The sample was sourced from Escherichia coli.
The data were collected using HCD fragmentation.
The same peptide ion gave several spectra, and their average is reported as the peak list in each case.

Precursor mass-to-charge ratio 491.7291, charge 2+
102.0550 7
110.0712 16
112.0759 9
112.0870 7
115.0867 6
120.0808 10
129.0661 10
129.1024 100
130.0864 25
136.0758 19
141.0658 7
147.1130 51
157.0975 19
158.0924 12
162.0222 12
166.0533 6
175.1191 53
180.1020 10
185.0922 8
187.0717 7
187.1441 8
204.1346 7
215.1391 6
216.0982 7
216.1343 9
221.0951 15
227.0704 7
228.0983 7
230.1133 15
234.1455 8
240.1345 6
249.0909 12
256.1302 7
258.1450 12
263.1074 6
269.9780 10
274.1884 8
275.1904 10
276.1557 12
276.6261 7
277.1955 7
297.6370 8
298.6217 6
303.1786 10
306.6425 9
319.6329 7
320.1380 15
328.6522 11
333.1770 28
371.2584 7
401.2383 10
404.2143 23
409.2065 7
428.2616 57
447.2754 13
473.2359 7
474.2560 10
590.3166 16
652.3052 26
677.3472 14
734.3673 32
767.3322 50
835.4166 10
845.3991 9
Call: M[Oxidation]TGSVSAGEK
Confidence: firm
Molecular formula: C38H67N11O17S
Matched intensity: 40%
What each peak is:
129.1024	y1-H2O
147.1130	y1
734.3673	y8
333.1770	y3
130.0864	y1-NH3
404.2143	y4
590.3166	y6
221.0951	a2
677.3472	y7
258.1450	y2-H2O
249.0909	b2
276.1557	y2
835.4166	y9
185.0922	b2-CH4SO
102.0550	imm E
409.2065	y9-H2O++
216.0982	internal SAG
473.2359	y5-H2O